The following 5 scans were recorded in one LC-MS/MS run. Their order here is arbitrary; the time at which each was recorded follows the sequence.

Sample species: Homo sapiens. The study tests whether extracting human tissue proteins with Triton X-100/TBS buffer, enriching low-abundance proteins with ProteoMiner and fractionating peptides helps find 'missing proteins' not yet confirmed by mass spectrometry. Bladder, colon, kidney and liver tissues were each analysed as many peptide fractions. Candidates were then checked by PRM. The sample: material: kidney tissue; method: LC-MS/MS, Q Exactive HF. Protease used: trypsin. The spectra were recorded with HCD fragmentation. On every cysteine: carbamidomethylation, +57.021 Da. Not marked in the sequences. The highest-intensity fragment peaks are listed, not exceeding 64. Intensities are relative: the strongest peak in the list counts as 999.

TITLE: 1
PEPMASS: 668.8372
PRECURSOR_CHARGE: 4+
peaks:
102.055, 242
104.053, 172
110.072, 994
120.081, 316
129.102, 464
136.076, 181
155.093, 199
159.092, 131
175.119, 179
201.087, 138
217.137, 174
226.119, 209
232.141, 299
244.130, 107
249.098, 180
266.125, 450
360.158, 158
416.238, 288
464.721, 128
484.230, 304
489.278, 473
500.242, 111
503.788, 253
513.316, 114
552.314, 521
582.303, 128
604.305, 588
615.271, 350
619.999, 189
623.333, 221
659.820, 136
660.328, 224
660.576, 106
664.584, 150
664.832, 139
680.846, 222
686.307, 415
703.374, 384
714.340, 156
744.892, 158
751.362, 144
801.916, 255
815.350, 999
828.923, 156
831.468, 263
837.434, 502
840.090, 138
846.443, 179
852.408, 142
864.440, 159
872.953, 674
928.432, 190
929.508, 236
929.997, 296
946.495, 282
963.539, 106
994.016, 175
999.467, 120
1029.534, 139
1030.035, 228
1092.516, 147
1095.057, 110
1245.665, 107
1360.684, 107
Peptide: HQAFMAELAANKDWLDKVDKEGR - high, 99%
Assigned peaks: b7 at 815.35, H immonium at 110.07, y15^2 at 872.95, y5 at 604.31, y14^2 at 837.43, y4 at 489.28, b2 at 266.13, b6 at 686.31, y6 at 703.37, b5 at 615.27, F immonium at 120.08, b4 at 484.23, y2 at 232.14, y7^2 at 416.24, y8 at 946.50, y7 at 831.47, y13^2 at 801.92, E immonium at 102.06, y18^2 13C at 1030.04, y11^2 at 680.85, y10^2 at 623.33, b8 at 928.43, y16^3 at 620.00, b2-NH3 at 249.10, y1 at 175.12, y17^2 at 994.02, M immonium at 104.05, y15-NH3^2 at 864.44, y12^2 at 744.89, y14-NH3^2 at 828.92, b13^2 at 714.34, p-NH3^4 at 664.58, y18^2 at 1029.53, p-NH3^4 13C at 664.83, int. AE at 201.09, W immonium at 159.09, b8^2 at 464.72, y15^3 at 582.30, b9 at 999.47, b9^2 at 500.24, y19^2 at 1095.06, y10 at 1245.67, y11 at 1360.68, int. KD at 244.13
tR = 70.4 min

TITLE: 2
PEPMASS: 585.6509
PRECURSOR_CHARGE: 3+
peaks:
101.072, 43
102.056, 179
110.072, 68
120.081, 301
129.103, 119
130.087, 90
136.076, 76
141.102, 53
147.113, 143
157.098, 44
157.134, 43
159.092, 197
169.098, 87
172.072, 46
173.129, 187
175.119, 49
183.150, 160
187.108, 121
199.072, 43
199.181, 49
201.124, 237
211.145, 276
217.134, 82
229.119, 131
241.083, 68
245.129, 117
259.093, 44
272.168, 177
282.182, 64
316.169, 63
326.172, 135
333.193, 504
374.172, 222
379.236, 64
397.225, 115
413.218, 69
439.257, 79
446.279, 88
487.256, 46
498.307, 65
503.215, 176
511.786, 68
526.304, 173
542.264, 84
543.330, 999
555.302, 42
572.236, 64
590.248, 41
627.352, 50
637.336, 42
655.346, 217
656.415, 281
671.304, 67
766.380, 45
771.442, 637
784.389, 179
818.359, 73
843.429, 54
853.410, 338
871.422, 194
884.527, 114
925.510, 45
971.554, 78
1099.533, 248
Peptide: LPAPFEESLDLPLWK - fairly high, 85% or PLAPFEESLDLPLWK - very low, 10%
Assigned peaks, taking the likeliest candidate: y4 at 543.33, y6 at 771.44, y2 at 333.19, b8-H2O at 853.41, F immonium at 120.08, y5 at 656.42, b2 at 211.15, b10 at 1099.53, int. SL at 201.12, int. PFE at 374.17, b6 at 655.35, W immonium at 159.09, b8 at 871.42, int. SL-CO at 173.13, E immonium at 102.06, b7 at 784.39, y4^2 at 272.17, int. PFEE at 503.22, b5 at 526.30, a2 at 183.15, y1 at 147.11, int. DLP at 326.17, int. LD at 229.12, y1-H2O at 129.10, int. PF at 245.13, int. PLW at 397.23, y7 at 884.53, y1-NH3 at 130.09, y3 at 446.28, int. PA at 169.10, int. PAPFE at 542.26, int. PF-CO at 217.13, int. LDLP at 439.26, y8 at 971.55, int. PAPF at 413.22, int. EE-H2O at 241.08, int. PAPFEE at 671.30, a5 at 498.31, b3 at 282.18, b4 at 379.24, y2-NH3 at 316.17, a8 at 843.43, int. PA-CO at 141.10, a6 at 627.35, b7-H2O at 766.38, int. EE at 259.09, b6-H2O at 637.34, int. PFEES at 590.25
tR = 101.9 min

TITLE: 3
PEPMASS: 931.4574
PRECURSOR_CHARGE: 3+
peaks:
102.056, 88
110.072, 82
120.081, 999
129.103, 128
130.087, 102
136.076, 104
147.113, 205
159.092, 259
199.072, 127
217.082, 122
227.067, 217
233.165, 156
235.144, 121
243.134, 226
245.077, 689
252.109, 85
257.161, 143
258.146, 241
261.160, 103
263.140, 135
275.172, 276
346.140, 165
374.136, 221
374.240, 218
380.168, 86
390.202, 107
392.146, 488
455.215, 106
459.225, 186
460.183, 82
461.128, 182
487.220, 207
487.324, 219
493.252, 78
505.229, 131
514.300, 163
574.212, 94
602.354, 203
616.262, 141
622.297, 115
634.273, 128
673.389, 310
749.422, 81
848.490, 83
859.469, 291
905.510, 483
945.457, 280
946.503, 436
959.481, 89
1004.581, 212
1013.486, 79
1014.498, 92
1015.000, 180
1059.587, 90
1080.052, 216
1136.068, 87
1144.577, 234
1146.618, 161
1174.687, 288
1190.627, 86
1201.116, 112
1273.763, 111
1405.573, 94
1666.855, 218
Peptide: EDFLEIQNHPFFESLSWADLVQK - high, 99%
Assigned peaks: F immonium at 120.08, b2 at 245.08, b3 at 392.15, y8 at 946.50, y6 at 673.39, y7 at 859.47, y2 at 275.17, W immonium at 159.09, y2-NH3 at 258.15, y19^2 at 1144.58, int. LE at 243.13, b3-H2O at 374.14, y4 at 487.32, y14 at 1666.86, y3 at 374.24, b2-H2O at 227.07, y18^2 at 1080.05, b4-H2O at 487.22, y1 at 147.11, y5 at 602.35, y17-NH3^2 at 1015.00, y10 at 1146.62, int. FL-CO at 233.17, y2-H2O at 257.16, b5-H2O at 616.26, b4 at 505.23, y1-H2O at 129.10, b5 at 634.27, a2 at 217.08, y20^2 at 1201.12, int. FLE at 390.20, int. FL at 261.16, y1-NH3 at 130.09, y17-H2O^2 at 1014.50, y9 at 1059.59, y16^2 at 959.48, a1 at 102.06, y19-NH3^2 at 1136.07, int. QNH at 380.17, int. NH at 252.11, H immonium at 110.07, int. SWAD at 460.18, int. IQNH at 493.25
tR = 103.0 min

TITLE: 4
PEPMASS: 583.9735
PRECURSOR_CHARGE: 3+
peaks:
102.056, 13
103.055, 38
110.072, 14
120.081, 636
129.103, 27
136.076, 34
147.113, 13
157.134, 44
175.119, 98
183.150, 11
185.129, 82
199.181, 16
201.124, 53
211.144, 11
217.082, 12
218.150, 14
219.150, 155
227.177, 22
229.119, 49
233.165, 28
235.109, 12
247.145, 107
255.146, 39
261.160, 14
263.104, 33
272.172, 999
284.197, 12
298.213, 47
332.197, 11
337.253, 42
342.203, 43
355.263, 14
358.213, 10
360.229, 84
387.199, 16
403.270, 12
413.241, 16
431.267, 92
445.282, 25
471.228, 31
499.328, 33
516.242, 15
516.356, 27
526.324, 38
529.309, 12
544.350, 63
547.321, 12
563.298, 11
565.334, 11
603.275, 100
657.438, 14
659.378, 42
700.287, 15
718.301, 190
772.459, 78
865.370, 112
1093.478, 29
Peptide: FVLALLDLFDSEDPR - high, 99%
Assigned peaks: y2 at 272.17, F immonium at 120.08, y6 at 718.30, a2 at 219.15, y7 at 865.37, b2 at 247.15, y5 at 603.28, y1 at 175.12, b4 at 431.27, b3 at 360.23, int. LA at 185.13, b7 at 772.46, b5 at 544.35, int. LD-CO at 201.12, int. LD at 229.12, int. LAL at 298.21, int. LA-CO at 157.13, int. LLD at 342.20, y2-NH3 at 255.15, int. FD at 263.10, y9 at 1093.48, int. LF-CO at 233.17, a5 at 516.36, int. LL at 227.18, int. LL-CO at 199.18, int. ALLD at 413.24, y3 at 387.20, y6-H2O at 700.29, y4 at 516.24, int. LF at 261.16, b6 at 657.44, E immonium at 102.06, int. VLA at 284.20, int. SE at 217.08, int. FD-CO at 235.11, a4 at 403.27
tR = 107.4 min

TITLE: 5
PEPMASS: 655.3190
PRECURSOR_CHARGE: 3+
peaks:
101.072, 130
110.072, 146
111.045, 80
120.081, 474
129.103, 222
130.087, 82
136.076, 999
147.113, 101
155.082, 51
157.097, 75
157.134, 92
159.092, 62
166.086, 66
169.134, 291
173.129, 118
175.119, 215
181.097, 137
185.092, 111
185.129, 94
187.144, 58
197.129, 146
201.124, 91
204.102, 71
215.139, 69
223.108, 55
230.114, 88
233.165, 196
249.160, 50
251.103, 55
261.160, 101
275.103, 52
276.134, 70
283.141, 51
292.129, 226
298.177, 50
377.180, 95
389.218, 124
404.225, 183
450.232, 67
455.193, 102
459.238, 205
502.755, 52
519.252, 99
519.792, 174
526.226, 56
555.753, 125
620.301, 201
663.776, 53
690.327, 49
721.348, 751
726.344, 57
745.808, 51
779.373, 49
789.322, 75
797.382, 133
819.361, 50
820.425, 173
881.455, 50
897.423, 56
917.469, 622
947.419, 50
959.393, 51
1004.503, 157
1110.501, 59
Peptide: YQYLSAAYSPVTTDTQR - high, 99%
Assigned peaks: Y immonium at 136.08, y6 at 721.35, y8 at 917.47, int. PV-CO at 169.13, b2 at 292.13, y1 at 175.12, y8^2 at 459.24, y5 at 620.30, y3 at 404.23, y9 at 1004.50, int. PV at 197.13, b7 at 797.38, Q immonium at 101.07, int. LS-CO at 173.13, int. SP at 185.09, b3 at 455.19, y4 at 519.25, int. LS at 201.12, int. TQ at 230.11, int. SP-CO at 157.10, y8-H2O^2 at 450.23, b6 at 726.34, int. YS-CO at 223.11, int. YS at 251.10, y9^2 at 502.76, b2-NH3 at 275.10, int. PVT at 298.18, y13-NH3^2 at 690.33, b7-H2O at 779.37
tR = 55.4 min